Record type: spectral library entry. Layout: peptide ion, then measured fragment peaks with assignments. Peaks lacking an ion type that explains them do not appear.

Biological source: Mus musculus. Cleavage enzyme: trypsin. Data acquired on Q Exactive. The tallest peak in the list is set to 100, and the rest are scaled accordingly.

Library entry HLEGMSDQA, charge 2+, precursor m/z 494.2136
```
84.046 / 11 imm E-H2O
86.097 / 27 imm L/I
104.053 / 10 imm M
110.071 / 16 imm H
200.102 / 14 y2-H2O
201.087 / 23 y2-NH3
203.066 / 12 internal SD
223.156 / 26 a2
244.093 / 8 internal DQ
251.150 / 59 b2
316.115 / 8 y3-NH3
362.183 / 44 b3-H2O
380.192 / 16 b3
419.203 / 8 b4-H2O
437.213 / 100 b4
540.258 / 32 a5
568.253 / 92 b5
637.274 / 47 b6-H2O
655.279 / 23 b6
```
Certainty: near certain, 98%

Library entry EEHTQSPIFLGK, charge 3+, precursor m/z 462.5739
```
120.082 / 23 imm F
129.102 / 39 y1-H2O
204.134 / 36 y2
317.218 / 40 y3
337.716 / 14 y6++
358.213 / 21 internal PIF
378.141 / 23 b3-H2O
396.151 / 18 b3
464.287 / 100 y4
479.188 / 34 b4-H2O
496.214 / 35 internal EHTQ
577.371 / 45 y5
607.247 / 27 b5-H2O
625.255 / 16 b5
674.426 / 70 y6
694.275 / 100 b6-H2O
712.289 / 58 b6
```
Certainty: near certain, 99%

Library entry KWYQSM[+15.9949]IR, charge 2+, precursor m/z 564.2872
```
84.081 / 7 imm K-NH3
86.097 / 2 imm L/I
136.075 / 2 imm Y
159.091 / 4 imm W
175.119 / 4 y1
298.154 / 5 b2-NH3
458.272 / 4 y4-CH4SO
522.270 / 5 y4
532.285 / 7 parent-CH4SO++
586.332 / 13 y5-CH4SO
650.327 / 11 y5
749.393 / 100 y6-CH4SO
813.387 / 30 y6
935.468 / 61 y7-CH4SO
999.459 / 5 y7
```
Certainty: near certain, 99%

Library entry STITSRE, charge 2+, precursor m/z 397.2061
```
86.097 / 15 imm L/I
161.092 / 14 a2
171.076 / 4 b2-H2O
187.144 / 8 internal TI-CO
189.087 / 12 b2
197.129 / 4 internal TI-H2O
215.139 / 4 internal TI
284.160 / 5 b3-H2O
287.134 / 7 y2-NH3
304.163 / 2 y2
345.187 / 4 internal TSR
374.167 / 4 y3-NH3
388.201 / 2 parent-H2O++
391.194 / 24 y3
458.276 / 4 internal ITSR
474.232 / 5 y4-H2O
492.242 / 100 y4
587.312 / 2 y5-H2O
605.326 / 29 y5
```
Certainty: near certain, 98%